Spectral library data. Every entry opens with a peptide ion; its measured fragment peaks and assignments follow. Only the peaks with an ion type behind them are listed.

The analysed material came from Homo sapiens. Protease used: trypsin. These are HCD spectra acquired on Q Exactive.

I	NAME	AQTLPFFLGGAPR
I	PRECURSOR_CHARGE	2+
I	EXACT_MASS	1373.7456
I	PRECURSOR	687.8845
Mass	rel. int.	label
175.120	5.2	y1
183.078	9.7	b2-NH3
187.145	3.8	int TL-CO
197.130	1.8	int TL-H2O
200.104	26.3	b2
212.104	3.0	int QT-H2O
215.140	2.8	int TL
217.135	5.1	int PF-CO
230.115	1.3	int QT
245.130	5.0	int PF
255.147	5.3	y2-NH3
272.174	3.6	y2
283.142	35.0	b3-H2O
284.125	3.3	b3-NH3
301.152	24.0	b3
392.199	4.9	int PFF
396.227	6.3	b4-H2O
400.231	1.9	y4
457.254	10.0	y5
481.270	3.4	y9 2+
505.288	1.3	int LPFF
570.341	7.0	y6
619.329	1.3	int PFFLGG
717.409	8.7	y7
864.479	6.2	y8
944.513	2.3	y9-NH3
958.505	1.3	b9-NH3
961.531	100.0	y9
1074.619	6.9	y10
1175.664	18.3	y11
ID confidence: near certain, 99%

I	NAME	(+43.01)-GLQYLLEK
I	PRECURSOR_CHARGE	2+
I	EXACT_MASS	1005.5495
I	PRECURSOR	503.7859
Mass	rel. int.	label
129.103	29.6	y1-H2O
130.087	24.4	y1-NH3
136.077	15.1	imm. Y
147.114	43.9	y1
186.125	17.1	a2
199.182	8.1	int LL-CO
214.120	50.4	b2
215.141	8.7	int LE-CO
225.125	4.4	int LE-H2O
227.177	10.0	int LL
242.151	23.9	int LQ
243.135	15.8	int LE
249.161	23.5	int YL-CO
258.146	59.1	y2-H2O
264.136	13.4	int QY-CO
276.157	58.8	y2
277.157	44.3	int YL
292.131	23.6	int QY
325.153	6.1	b3-NH3
342.179	28.7	b3
356.218	6.5	int LLE
388.223	24.8	y6-H2O 2+
389.241	80.9	y3
405.215	38.0	int LQY
518.302	6.3	int LQYL
665.391	100.0	y5
775.439	17.2	y6-H2O
776.425	74.5	y6-NH3
793.450	53.7	y6
906.531	3.4	y7
ID confidence: very likely, 85%

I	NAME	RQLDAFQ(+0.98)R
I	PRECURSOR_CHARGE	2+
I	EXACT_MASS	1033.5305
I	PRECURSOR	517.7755
Mass	rel. int.	label
157.109	27.1	y1-H2O
158.094	23.4	y1-NH3
175.120	100.0	y1
201.125	17.5	int LD-CO
229.118	7.8	int LD
268.141	8.8	b2-NH3
287.136	11.0	y2-NH3
304.162	8.8	y2
496.255	24.8	b4-NH3
509.263	77.9	parent-NH3 2+
513.281	82.7	b4
522.270	81.3	y4
567.291	12.3	b5-NH3
584.319	33.8	b5
637.295	12.6	y5
703.396	16.6	a6
714.365	9.7	b6-NH3
731.386	28.4	b6
750.383	19.5	y6
832.436	26.0	a7
843.405	8.0	b7-NH3
860.429	35.0	b7
878.441	31.6	y7
ID confidence: near certain, 99%